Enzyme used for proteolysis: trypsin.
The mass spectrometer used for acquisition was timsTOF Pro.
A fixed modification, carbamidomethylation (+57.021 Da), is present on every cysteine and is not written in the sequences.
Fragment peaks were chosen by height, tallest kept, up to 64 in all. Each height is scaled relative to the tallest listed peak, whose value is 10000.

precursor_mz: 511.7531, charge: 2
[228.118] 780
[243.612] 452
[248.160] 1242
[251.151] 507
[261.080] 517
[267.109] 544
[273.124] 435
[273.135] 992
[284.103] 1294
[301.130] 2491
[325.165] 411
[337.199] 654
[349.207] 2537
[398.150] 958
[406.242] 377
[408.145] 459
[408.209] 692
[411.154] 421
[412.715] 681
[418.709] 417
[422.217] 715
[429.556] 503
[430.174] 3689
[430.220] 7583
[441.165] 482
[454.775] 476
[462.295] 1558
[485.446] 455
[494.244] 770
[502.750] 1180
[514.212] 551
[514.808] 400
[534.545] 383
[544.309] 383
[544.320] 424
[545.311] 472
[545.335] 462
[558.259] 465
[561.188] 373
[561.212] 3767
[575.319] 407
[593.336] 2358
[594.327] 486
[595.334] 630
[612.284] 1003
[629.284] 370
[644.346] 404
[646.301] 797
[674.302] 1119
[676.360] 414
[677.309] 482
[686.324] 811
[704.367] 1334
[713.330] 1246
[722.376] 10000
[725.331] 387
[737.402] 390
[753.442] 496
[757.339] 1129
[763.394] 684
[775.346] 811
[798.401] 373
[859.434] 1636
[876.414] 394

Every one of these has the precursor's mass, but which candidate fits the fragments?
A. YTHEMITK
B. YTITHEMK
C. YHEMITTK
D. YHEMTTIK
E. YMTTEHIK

Answer: C

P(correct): 99%
Explained peaks: 722.376 y6, 430.220 y7²⁺, 561.212 b4, 430.174 b3, 349.207 y3, 301.130 b2, 593.336 y5, 859.434 y7, 462.295 y4, 704.367 y6-H2O, 248.160 y2, 502.750 precursor-H2O²⁺, 757.339 b6-H2O, 674.302 b5, 273.135 a2, 398.150 HEM internal, 775.346 b6, 646.301 a5, 267.109 HE internal, 575.319 y5-H2O